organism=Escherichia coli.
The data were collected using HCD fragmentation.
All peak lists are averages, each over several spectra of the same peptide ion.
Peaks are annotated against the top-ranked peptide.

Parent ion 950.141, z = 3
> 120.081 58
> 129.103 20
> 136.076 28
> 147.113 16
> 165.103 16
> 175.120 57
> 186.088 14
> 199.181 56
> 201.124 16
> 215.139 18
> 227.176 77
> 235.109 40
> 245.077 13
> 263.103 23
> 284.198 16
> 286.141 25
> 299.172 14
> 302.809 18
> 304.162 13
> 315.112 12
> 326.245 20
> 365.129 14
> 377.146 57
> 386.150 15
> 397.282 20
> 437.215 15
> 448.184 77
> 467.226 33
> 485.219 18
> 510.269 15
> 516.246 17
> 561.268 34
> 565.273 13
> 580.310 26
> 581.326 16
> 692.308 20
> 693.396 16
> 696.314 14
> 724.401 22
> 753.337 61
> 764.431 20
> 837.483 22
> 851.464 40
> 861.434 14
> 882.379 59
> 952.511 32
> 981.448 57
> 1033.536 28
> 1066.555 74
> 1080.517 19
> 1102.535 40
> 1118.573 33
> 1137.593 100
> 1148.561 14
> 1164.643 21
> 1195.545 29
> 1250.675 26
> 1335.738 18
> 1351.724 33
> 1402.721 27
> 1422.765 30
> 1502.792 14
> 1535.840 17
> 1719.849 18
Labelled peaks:
1137.593 → y10
1066.555 → y9
120.081 → immonium F
175.120 → y1
235.109 → a2
851.464 → y7
467.226 → y3
1351.724 → y12
952.511 → y8
1422.765 → y13
136.076 → immonium Y
580.310 → y4
1250.675 → y11
286.141 → internal-VGE
263.103 → b2
764.431 → y6
1535.840 → y14
693.396 → y5
299.172 → internal-LAN
304.162 → y2
Top hit: DFN[Deamidated]ALMVGETSFLATLANTSALLYER
Probability: 0.98
Modified residues: deamidation on N3; Chemical formula: C127H198N30O42S; Calculated mass: 2847.4001 Da; Share of listed intensity explained: 38%; Bonds covered: 15 of 25; Residues whose order the peaks leave open: D1-F2, N3-F12